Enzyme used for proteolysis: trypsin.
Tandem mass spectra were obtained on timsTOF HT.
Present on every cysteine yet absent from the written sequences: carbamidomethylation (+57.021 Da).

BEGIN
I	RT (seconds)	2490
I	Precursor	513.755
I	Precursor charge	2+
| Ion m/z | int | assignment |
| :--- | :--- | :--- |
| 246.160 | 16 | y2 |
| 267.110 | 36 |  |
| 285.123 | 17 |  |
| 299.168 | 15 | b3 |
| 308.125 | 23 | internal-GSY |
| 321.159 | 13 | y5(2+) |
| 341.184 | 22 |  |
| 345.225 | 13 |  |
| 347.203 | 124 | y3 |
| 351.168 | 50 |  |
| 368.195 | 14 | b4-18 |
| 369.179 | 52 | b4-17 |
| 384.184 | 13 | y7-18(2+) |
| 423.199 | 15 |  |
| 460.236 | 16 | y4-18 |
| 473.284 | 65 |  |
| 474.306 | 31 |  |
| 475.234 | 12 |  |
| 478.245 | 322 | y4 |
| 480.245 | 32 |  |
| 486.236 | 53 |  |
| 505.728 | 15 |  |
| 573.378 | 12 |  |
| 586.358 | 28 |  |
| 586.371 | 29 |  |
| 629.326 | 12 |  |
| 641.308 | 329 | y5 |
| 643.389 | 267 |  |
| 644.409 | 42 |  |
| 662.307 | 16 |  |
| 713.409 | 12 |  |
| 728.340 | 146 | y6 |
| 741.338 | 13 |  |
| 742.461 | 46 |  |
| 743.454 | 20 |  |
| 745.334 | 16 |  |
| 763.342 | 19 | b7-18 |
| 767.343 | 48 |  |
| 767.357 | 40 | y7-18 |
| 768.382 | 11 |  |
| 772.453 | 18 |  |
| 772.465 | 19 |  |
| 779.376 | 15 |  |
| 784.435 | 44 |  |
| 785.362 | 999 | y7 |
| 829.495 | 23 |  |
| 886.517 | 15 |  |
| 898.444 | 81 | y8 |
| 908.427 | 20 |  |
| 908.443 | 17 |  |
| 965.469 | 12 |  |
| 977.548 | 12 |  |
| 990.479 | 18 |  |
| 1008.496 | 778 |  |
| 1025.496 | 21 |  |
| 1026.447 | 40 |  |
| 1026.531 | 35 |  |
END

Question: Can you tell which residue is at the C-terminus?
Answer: The residue is arginine (R).

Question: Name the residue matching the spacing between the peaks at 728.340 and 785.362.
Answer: The difference is 57.022, which corresponds to glycine (G), residue mass 57.021.

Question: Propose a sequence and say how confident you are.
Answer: QLGSYMTAR (99%)